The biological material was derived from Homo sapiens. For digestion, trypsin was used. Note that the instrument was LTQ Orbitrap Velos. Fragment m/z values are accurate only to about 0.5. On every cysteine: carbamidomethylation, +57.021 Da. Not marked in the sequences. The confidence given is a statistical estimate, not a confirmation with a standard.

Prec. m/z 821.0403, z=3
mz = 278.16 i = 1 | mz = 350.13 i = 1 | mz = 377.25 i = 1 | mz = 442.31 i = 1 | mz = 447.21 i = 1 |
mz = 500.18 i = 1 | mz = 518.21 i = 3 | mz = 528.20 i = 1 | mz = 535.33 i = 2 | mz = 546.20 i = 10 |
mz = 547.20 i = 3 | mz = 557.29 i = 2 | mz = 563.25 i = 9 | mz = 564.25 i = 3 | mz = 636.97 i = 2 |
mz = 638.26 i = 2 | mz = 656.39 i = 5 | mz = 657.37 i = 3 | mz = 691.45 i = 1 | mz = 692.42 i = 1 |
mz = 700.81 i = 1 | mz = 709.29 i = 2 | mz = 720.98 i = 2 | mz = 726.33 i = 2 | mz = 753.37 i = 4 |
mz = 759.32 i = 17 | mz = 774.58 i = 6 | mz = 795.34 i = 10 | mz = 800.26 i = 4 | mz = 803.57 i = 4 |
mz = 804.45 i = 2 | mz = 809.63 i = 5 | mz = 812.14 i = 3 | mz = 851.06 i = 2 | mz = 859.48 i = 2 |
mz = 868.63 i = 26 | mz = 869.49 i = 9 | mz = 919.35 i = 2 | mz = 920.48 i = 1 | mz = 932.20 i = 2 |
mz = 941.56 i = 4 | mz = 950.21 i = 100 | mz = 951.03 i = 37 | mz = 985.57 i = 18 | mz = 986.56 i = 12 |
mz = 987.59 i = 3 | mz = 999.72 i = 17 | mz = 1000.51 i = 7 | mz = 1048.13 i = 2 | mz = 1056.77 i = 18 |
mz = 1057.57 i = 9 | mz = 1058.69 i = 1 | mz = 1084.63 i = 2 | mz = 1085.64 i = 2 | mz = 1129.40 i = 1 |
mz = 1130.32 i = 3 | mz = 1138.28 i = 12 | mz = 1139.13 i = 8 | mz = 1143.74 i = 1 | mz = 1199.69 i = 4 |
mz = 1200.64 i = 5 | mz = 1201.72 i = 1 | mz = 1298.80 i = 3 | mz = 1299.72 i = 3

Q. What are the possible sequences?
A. GEYNVYSTFQSHEPEFDYLK[Label:13C(6)15N(2)], high

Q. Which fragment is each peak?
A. 546.20 -> y4; 636.97 -> y10^2; 774.58 -> y12^2; 868.63 -> y14^2; 950.21 -> y15^2; 999.72 -> y16^2; 1056.77 -> y17^2; 1138.28 -> y18^2; 759.32 -> y18^3; 563.25 -> b5; 726.33 -> b6; 859.48 -> y14-18^2; 709.29 -> b6-17; 795.34 -> b7-18; 547.20 -> y4 iso1; 564.25 -> b5 iso1

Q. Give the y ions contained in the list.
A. y4, y10, y12, y14, y15, y16, y17 and y18.

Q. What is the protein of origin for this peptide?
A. Serine/threonine-protein phosphatase 2A 55 kDa regulatory subunit B alpha isoform (PPP2R2A, P63151), residues 69 to 88; the same sequence is also encoded elsewhere (other genes: 2).

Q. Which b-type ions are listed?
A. b5 and b6.